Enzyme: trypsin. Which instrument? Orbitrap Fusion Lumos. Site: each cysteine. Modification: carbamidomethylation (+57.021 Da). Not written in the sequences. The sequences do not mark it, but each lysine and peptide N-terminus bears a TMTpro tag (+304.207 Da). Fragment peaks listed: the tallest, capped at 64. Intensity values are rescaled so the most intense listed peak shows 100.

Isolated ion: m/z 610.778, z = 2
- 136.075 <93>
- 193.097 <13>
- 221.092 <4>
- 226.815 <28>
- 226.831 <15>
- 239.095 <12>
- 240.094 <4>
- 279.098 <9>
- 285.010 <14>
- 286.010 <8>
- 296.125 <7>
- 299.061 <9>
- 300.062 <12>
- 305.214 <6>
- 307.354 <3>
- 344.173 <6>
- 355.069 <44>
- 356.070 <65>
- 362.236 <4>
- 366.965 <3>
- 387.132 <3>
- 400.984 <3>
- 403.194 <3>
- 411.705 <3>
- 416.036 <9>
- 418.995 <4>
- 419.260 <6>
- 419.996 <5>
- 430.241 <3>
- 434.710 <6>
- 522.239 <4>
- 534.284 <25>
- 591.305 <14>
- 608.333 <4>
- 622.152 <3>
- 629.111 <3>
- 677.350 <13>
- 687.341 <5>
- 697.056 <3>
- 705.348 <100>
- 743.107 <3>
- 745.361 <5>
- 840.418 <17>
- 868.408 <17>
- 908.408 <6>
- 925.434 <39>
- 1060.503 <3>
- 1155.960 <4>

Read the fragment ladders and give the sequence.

Neutral precursor mass: 1219.541 Da, from m/z 610.778 at charge 2+.

From the N-terminus, the b series, with one proton (1.007) as its origin:
b1 362.236: +361.229 = G with the terminal +304.21
b2 419.260: +57.024 = G
b3 534.284: +115.024 = D
b4 591.305: +57.021 = G
b5 705.348: +114.043 = N
b6 868.408: +163.060 = Y
b7 925.434: +57.026 = G
(MH+ - H2O) less the final b ion: 277.10 = possibly N + Y (order not shown)

That gives GGDGNYG<gap 277.10>; these steps do not settle the rest.

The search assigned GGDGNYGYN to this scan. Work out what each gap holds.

277.10 Da is YN, whose residues add up to 277.106.
The peptide's calculated mass is 1219.543 Da.

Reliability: 99%
Interpreted peaks:
705.35: b5
136.08: immonium Y
925.43: b7
534.28: b3
840.42: a6
868.41: b6
591.31: b4
193.10: internal YG-CO
677.35: a5
279.10: y2-NH3
296.13: y2
908.41: b7-NH3
419.26: b2
305.21: cleaved tag
687.34: b5-H2O
362.24: b1
221.09: internal YG